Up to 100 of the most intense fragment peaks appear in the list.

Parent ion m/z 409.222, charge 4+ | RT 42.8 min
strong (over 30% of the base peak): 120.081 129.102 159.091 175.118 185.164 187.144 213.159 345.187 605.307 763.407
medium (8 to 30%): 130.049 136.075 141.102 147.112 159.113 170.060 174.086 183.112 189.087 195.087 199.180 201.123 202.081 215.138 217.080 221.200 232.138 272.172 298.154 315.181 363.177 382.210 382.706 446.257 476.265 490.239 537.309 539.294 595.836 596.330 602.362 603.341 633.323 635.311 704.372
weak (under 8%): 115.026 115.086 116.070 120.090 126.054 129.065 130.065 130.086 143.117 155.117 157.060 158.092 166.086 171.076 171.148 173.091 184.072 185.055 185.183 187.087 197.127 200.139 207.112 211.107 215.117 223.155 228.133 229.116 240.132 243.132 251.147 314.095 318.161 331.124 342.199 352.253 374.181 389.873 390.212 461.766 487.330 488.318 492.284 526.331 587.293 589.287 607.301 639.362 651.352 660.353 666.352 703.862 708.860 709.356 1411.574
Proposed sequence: LNSELWKPESFRK
Assignment confidence: 0.99
Theoretical neutral mass: 1632.8624 Da
Matched intensity: 26%
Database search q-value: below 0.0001
Protein: Lysine-specific demethylase 3A (KDM3A, Q9Y4C1)
Species: Homo sapiens
Measured neutral mass: 1632.859 Da
Assignments: 147.112 is y1 +K, 537.309 is y4 +SFR, 666.352 is y5 +E, 763.407 is y6 +P, 382.210 is y6++, 446.257 is y7++ +K, 539.294 is y8++ +W, 595.836 is y9++ +L, 660.353 is y10++ +E, 703.862 is y11++ +S, 228.133 is b2 +LN, 129.102 is y1-H2O, 130.086 is y1-NH3, 651.352 is y10-H2O++, 211.107 is b2-NH3, 200.139 is a2, 331.124 is int. NSE, 120.081 is imm F, 159.091 is imm W
Probably mixed in: IVELMGR (2+, m/z 409.23): 175.118 is y1, 213.159 is b2, 232.138 is y2, 342.199 is b3, 363.177 is y3, 476.265 is y4, 605.307 is y5, 704.372 is y6

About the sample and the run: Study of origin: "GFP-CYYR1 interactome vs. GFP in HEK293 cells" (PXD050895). This one is from Homo sapiens. Conditions of this sample: strain: HEK293; material: cell lysate; extract: GFP-Trap affinity pull-down. Digestion of the proteins employed trypsin. For these measurements the instrument was Q Exactive HF-X and fragmentation was done by HCD.